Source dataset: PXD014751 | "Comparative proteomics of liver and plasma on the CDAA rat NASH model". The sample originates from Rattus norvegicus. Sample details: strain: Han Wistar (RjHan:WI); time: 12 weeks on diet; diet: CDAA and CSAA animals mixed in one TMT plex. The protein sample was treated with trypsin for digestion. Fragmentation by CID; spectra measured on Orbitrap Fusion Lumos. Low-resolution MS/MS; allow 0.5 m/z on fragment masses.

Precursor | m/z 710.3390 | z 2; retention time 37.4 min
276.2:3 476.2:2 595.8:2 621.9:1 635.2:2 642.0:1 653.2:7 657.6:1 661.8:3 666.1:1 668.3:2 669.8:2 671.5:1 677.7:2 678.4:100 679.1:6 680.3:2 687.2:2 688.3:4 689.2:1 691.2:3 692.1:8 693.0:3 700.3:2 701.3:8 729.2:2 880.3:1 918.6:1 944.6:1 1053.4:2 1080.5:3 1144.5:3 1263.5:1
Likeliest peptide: (tmt)-HATEM(ox)EAETR [strong]
Modified residues: a TMT 6/10/11-plex tag on the N-terminus and oxidation on M5
Elemental formula: C54[13C]4H95N16[15N]O22S
Theoretical neutral mass: 1418.6663 Da
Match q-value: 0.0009
Precursor neutral mass: 1418.663 Da
Residues whose order the peaks leave open: A2-E4, M5-E6, A7-E8, T9-R10
Ions assigned: 701.3 -> precursor-H2O++; 1144.5 -> b8; 276.2 -> y2; 1053.4 -> y9; 476.2 -> y4; 668.3 -> b4